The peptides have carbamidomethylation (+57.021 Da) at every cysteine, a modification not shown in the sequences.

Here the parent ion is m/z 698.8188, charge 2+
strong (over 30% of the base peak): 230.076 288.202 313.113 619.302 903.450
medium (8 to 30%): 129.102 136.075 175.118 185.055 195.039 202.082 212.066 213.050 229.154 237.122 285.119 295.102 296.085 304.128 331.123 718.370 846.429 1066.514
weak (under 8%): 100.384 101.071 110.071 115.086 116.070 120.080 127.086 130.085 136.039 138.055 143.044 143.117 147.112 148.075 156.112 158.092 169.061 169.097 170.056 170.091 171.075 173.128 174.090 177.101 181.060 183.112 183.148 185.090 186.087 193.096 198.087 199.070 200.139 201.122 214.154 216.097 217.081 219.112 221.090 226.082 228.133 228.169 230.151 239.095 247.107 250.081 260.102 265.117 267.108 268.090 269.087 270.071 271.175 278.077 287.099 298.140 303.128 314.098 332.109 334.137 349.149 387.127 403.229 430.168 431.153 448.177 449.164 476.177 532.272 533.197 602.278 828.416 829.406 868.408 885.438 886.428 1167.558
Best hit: DNTYGQVSEDLR
Estimated probability: 0.99
Molecular formula: C57H89N17O24; Monoisotopic mass: 1395.6266 Da; Precursor mass error: -2.6 ppm; Backbone bonds with an ion: 10 of 11; Precursor neutral mass: 1395.623 Da; Residues whose order the peaks leave open: D1-N2
Matched peaks: 101.071 -> immonium Q | 136.075 -> immonium Y | 158.092 -> y1-NH3 | 175.118 -> y1 | 186.087 -> internal GQ | 193.096 -> internal YG-CO | 198.087 -> internal NT-H2O | 199.070 -> internal SE-H2O | 200.139 -> internal QV-CO | 202.082 -> a2 | 212.066 -> b2-H2O | 213.050 -> b2-NH3 | 216.097 -> internal NT | 217.081 -> internal SE | 221.090 -> internal YG | 228.133 -> internal QV | 230.076 -> b2 | 237.122 -> internal TY-CO | 247.107 -> internal TY-H2O | 265.117 -> internal TY | 271.175 -> y2-NH3 | 288.202 -> y2 | 303.128 -> a3 | 313.113 -> b3-H2O | 314.098 -> b3-NH3 | 331.123 -> b3 | 332.109 -> internal SED | 349.149 -> internal YGQ | 403.229 -> y3 | 476.177 -> b4-H2O | 532.272 -> y4 | 533.197 -> b5-H2O | 602.278 -> y5-NH3 | 619.302 -> y5 | 718.370 -> y6 | 828.416 -> y7-H2O | 829.406 -> y7-NH3 | 846.429 -> y7 | 885.438 -> y8-H2O | 886.428 -> y8-NH3 | 903.450 -> y8 | 1066.514 -> y9 | 1167.558 -> y10

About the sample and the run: The digest was prepared with trypsin. Dissociation method: HCD.